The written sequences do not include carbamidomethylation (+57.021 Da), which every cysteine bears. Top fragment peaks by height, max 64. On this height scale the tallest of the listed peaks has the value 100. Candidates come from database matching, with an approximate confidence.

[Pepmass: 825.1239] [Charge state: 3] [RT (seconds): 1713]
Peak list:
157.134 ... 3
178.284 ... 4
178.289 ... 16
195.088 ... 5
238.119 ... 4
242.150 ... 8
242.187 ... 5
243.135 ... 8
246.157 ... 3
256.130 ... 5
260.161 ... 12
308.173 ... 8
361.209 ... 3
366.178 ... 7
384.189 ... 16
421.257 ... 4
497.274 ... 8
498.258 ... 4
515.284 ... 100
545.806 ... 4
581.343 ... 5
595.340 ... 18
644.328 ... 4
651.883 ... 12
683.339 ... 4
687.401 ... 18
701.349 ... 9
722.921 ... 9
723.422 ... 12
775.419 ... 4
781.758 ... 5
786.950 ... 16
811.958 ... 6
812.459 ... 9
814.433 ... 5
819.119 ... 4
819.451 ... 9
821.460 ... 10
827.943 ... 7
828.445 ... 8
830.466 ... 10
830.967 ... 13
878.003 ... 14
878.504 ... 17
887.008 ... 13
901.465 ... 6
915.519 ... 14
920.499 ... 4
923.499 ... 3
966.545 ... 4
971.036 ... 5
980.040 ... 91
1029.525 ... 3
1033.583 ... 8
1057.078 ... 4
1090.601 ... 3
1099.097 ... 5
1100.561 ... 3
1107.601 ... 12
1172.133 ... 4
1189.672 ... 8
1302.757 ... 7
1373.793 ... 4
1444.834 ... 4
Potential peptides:
* GHIINKGEAIGVIAAQSIGEPGTQL, 99%
Modified residues: none
Calculated monoisotopic mass: 2472.3336 Da
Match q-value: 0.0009
Cleavage: one end was not made by the enzyme
Order not fixed by the main ion series: G1-H2, N5-A9, P21-G22, Q24-L25
Annotation: {"b2+": 195.088, "PGT-H2O internal": 238.119, "y2-H2O+": 242.150, "y2-NH3+": 243.135, "PGT internal": 256.130, "y2+": 260.161, "b3+": 308.173, "y3+": 361.209, "PGTQ internal": 384.189, "b4+": 421.257, "y5-H2O+": 497.274, "y5-NH3+": 498.258, "y5+": 515.284, "b11++": 545.806, "b12++": 595.340, "y6+": 644.328, "b13++": 651.883, "y7-H2O+": 683.339, "b14++": 687.401, "y7+": 701.349, "b15++": 722.921, "b15++ M+1": 723.422, "b16++": 786.950, "y8+": 814.433, "p-H2O+++": 819.119, "p-NH3+++": 819.451, "b17-H2O++": 821.460, "b17++": 830.466, "b17++ M+1": 830.967, "b18-H2O++": 878.003, "b18-H2O++ M+1": 878.504, "b18++": 887.008, "y9+": 901.465, "b19++": 915.519, "b9+": 920.499, "b20-H2O++": 971.036, "b20++": 980.040, "y10+": 1029.525, "b10+": 1033.583, "b22++": 1057.078, "b11+": 1090.601, "b23-NH3++": 1099.097, "y11+": 1100.561, "b23++": 1107.601, "b12+": 1189.672, "b13+": 1302.757, "b14+": 1373.793, "b15+": 1444.834}

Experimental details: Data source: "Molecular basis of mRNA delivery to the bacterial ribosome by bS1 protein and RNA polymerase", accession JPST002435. The sample was sourced from Escherichia coli. Sample details: fraction: peptide SEC fraction 6. The digest was prepared with trypsin. Data were collected with HCD fragmentation on Orbitrap Fusion Lumos.